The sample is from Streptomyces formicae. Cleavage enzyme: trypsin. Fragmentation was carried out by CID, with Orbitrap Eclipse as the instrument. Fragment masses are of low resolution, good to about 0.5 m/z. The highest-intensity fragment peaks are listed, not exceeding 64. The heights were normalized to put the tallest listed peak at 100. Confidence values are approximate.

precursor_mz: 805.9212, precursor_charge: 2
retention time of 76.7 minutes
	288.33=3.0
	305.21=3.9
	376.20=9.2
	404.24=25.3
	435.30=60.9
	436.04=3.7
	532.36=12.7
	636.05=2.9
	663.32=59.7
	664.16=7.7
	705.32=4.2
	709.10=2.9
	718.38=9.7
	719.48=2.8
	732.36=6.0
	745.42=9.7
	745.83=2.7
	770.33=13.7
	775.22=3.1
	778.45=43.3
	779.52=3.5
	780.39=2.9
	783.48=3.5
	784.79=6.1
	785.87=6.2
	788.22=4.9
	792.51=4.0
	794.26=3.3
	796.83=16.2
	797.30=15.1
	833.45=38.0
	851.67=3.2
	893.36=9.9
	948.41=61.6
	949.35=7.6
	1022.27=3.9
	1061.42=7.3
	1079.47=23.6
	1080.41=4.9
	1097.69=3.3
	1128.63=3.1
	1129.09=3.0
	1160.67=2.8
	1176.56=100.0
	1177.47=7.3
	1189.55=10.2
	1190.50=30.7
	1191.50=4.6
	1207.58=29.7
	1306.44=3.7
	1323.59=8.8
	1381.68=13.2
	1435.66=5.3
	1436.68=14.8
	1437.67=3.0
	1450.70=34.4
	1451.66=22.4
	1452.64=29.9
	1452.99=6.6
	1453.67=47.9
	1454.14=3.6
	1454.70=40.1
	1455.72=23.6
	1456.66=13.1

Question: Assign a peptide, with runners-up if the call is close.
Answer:
* (tmtpro)-VQGEDDLDFLR | 99%

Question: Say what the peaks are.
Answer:
288.33 y2
435.30 y3
663.32 y5
778.45 y6
893.36 y7
1079.47 y9
1207.58 y10
404.24 b1
532.36 b2
718.38 b4
833.45 b5
948.41 b6
1176.56 b8
1323.59 b9
1436.68 b10
1189.55 y10-H2O
1190.50 y10-NH3
376.20 a1
796.83 prec-H2O 2+
664.16 y5 isotope
719.48 b4 isotope
779.52 y6 isotope
949.35 b6 isotope
1080.41 y9 isotope
1177.47 b8 isotope
1191.50 y10-NH3 isotope
1437.67 b10 isotope

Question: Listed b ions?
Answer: b1, b2, b4, b5, b6, b8, b9 and b10.

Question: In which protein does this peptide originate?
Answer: CO dehydrogenase accessory protein CooC (Nickel insertion) (KY5_4349c, A0A291QCY7), residues 216 to 226.